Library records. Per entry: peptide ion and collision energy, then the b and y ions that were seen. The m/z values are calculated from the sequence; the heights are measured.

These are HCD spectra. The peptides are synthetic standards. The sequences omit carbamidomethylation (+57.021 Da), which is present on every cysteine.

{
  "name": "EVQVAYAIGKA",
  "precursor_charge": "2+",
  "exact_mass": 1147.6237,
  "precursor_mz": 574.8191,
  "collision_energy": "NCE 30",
  "mzs": [218.150, 229.118, 275.171, 311.682, 347.200, 357.177, 388.255, 456.245, 459.293, 460.764, 527.282, 622.356, 690.346, 693.393, 761.383, 792.461, 874.467, 920.520],
  "intensities": [15, 20, 61, 3, 2, 41, 33, 11, 41, 6, 6, 52, 3, 100, 5, 58, 3, 44],
  "label": ["y2", "b2", "y3", "y6++", "y7++", "b3", "y4", "b4", "y5", "y9++", "b5", "y6", "b6", "y7", "b7", "y8", "b8", "y9"]
}

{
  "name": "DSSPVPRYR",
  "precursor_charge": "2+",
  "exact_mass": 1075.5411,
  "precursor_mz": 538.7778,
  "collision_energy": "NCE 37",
  "mzs": [175.119, 203.066, 290.098, 296.172, 338.182, 387.151, 394.232, 437.748, 481.264, 591.336, 690.405, 739.373, 787.457, 902.437],
  "intensities": [17, 10, 2, 12, 5, 4, 33, 16, 100, 20, 4, 4, 17, 2],
  "label": ["y1", "b2", "b3", "y4++", "y2", "b4", "y6++", "y7++", "y8++", "y4", "y5", "b7", "y6", "b8"]
}

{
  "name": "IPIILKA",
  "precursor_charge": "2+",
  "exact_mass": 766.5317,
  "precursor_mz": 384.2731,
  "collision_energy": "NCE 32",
  "mzs": [211.144, 218.150, 324.228, 327.731, 331.234, 437.312, 444.318, 557.402, 654.455],
  "intensities": [91, 67, 98, 100, 42, 24, 55, 43, 27],
  "label": ["b2", "y2", "b3", "y6++", "y3", "b4", "y4", "y5", "y6"]
}

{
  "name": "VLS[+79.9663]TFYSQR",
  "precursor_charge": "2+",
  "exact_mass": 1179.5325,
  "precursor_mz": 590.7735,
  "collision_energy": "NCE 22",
  "mzs": [175.119, 213.160, 303.178, 380.158, 390.210, 481.206, 484.697, 541.239, 553.273, 628.274, 700.341, 791.338, 801.389, 968.387, 1081.471],
  "intensities": [7, 55, 5, 15, 34, 2, 2, 19, 47, 6, 29, 2, 21, 100, 3],
  "label": ["y1", "b2", "y2", "b3", "y3", "b4", "y7++", "y8++", "y4", "b5", "y5", "b6", "y6", "y7", "y8"]
}

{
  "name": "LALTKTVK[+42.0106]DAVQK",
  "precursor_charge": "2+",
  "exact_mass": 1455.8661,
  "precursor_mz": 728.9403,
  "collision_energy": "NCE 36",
  "mzs": [147.113, 185.128, 275.171, 298.213, 374.240, 399.260, 445.277, 506.806, 529.814, 560.304, 580.338, 628.403, 636.880, 672.398, 730.409, 829.478, 930.525, 1012.604, 1058.620, 1083.641, 1159.668],
  "intensities": [33, 100, 31, 24, 7, 32, 26, 8, 8, 24, 22, 13, 9, 9, 44, 37, 99, 8, 39, 12, 27],
  "label": ["y1", "b2", "y2", "b3", "y3", "b4", "y4", "b9++", "y9++", "y5", "y10++", "b6", "y11++", "y12++", "y6", "y7", "y8", "b9", "y9", "b10", "y10"]
}

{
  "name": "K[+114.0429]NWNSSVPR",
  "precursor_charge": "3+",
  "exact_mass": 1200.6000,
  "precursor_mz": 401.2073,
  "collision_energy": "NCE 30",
  "mzs": [136.589, 175.119, 186.124, 272.172, 357.188, 371.240, 458.272, 543.267, 545.304, 657.310, 659.347],
  "intensities": [7, 26, 2, 100, 9, 36, 55, 10, 60, 4, 18],
  "label": ["y2++", "y1", "y3++", "y2", "b2", "y3", "y4", "b3", "y5", "b4", "y6"]
}

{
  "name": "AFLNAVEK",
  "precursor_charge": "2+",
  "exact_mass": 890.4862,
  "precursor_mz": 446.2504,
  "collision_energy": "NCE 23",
  "mzs": [147.113, 219.113, 276.155, 332.197, 337.198, 375.224, 410.732, 446.261, 560.304, 673.388, 820.456],
  "intensities": [2, 37, 3, 4, 5, 2, 13, 17, 29, 100, 8],
  "label": ["y1", "b2", "y2", "b3", "y6++", "y3", "y7++", "y4", "y5", "y6", "y7"]
}

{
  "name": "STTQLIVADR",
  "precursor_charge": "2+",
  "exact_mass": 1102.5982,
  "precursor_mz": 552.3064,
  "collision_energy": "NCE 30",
  "mzs": [175.119, 189.087, 287.171, 290.146, 361.183, 407.743, 418.193, 458.267, 460.251, 531.277, 573.336, 644.361, 686.420, 814.478, 915.526],
  "intensities": [27, 21, 1, 6, 29, 4, 11, 6, 68, 13, 100, 3, 84, 37, 31],
  "label": ["y1", "b2", "y5++", "y2", "y3", "y7++", "b4", "y8++", "y4", "b5", "y5", "b6", "y6", "y7", "y8"]
}

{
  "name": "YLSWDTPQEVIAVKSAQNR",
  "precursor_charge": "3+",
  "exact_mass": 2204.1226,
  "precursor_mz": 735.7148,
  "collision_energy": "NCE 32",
  "mzs": [175.119, 277.155, 289.162, 364.187, 417.220, 488.258, 493.791, 543.325, 575.290, 607.846, 665.293, 671.875, 703.385, 720.402, 770.926, 802.453, 828.439, 873.490, 921.479, 964.995, 986.574, 1021.537, 1085.643, 1214.685, 1342.744, 1439.797],
  "intensities": [10, 40, 1, 17, 1, 6, 2, 2, 29, 4, 2, 7, 34, 100, 44, 20, 52, 34, 21, 58, 27, 2, 14, 7, 2, 12],
  "label": ["y1", "b2", "y2", "b3", "y3", "y4", "y9++", "y10++", "y5", "y11++", "b5", "y12++", "y6", "y13++", "y14++", "y7", "y15++", "y8", "y16++", "y17++", "y9", "y18++", "y10", "y11", "y12", "y13"]
}